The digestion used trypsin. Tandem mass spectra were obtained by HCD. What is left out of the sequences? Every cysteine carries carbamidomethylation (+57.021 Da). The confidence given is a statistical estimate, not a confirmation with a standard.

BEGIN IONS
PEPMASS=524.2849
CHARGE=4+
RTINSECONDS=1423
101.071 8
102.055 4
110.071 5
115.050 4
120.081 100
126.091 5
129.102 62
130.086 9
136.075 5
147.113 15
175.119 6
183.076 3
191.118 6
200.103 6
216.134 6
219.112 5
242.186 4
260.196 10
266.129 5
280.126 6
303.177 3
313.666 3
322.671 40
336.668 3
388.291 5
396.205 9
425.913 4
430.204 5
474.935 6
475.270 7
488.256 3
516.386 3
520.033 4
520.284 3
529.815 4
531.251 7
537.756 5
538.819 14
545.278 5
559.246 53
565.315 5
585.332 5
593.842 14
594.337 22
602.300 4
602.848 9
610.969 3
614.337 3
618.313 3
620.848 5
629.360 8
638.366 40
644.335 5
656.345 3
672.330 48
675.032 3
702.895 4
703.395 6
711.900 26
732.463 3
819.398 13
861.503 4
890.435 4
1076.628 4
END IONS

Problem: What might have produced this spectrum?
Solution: ASRDEIFAQSKESEKKLK
Certainty: 0.99

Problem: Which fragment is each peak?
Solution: 101.07 is Imm-Q, 102.06 is Imm-E, 120.08 is Imm-F, 129.10 is y1-H2O, 130.09 is y1-NH3, 147.11 is y1, 191.12 is int FA-CO, 200.10 is int AQ, 216.13 is int SK, 219.11 is int FA, 242.19 is y2-H2O, 260.20 is y2, 280.13 is b5++, 336.67 is b6++, 388.29 is y3, 425.91 is y11+++, 430.20 is b4, 474.94 is y12+++, 475.27 is y12+++ isotope, 516.39 is y4, 520.03 is precursor-NH3++++, 520.28 is precursor-NH3++++ isotope, 529.82 is y9-H2O++, 531.25 is a5, 538.82 is y9++, 559.25 is b5, 593.84 is y10-H2O++, 594.34 is y10-NH3++, 602.85 is y10++, 629.36 is y11-H2O++, 638.37 is y11++, 644.34 is a6, 672.33 is b6, 675.03 is y17+++, 702.90 is y12-H2O++, 703.40 is y12-H2O++ isotope, 711.90 is y12++, 732.46 is y6, 819.40 is b7, 861.50 is y7, 890.44 is b8, 1076.63 is y9

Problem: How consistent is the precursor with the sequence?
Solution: The calculated m/z equals 524.2852; accordingly, the error equals -0.6 ppm.

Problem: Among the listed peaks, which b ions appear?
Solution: b4, b5, b6, b7 and b8.

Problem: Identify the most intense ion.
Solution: m/z 120.081 = Imm-F; the immonium ion of phenylalanine.

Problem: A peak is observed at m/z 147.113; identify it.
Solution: The signal at m/z 147.113 corresponds to y1, namely the last residue (K), charge 1+.